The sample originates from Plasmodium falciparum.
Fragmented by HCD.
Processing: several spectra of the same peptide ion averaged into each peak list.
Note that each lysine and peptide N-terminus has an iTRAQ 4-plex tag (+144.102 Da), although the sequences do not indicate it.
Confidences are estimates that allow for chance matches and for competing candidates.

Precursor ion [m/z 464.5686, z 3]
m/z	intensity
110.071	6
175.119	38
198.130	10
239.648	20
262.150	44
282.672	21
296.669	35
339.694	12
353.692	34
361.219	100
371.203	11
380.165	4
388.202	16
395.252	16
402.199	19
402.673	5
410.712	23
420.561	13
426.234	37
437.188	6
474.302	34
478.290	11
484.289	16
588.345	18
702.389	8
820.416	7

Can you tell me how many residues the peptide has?
10 residues long.

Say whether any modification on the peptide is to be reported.
Yes, it is modified: phosphorylation on T3.

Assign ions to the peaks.
175.119  y1
262.150  y2
361.219  y3
474.302  y4
588.345  y5
702.389  y6
395.252  b2
198.130  b2++
478.290  b3-H3PO4
239.648  b3-H3PO4++
296.669  b4-H3PO4++
353.692  b5-H3PO4++
820.416  b6-H3PO4
410.712  b6-H3PO4++
110.071  immonium H

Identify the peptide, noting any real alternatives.
LHT(+79.97)NNNIVSR
Confidence in the match: 99%

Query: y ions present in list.
y1, y2, y3, y4, y5 and y6.

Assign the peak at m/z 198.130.
m/z 198.130: b2++, the first 2 residues (LH), charge 2+.

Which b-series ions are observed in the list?
b2.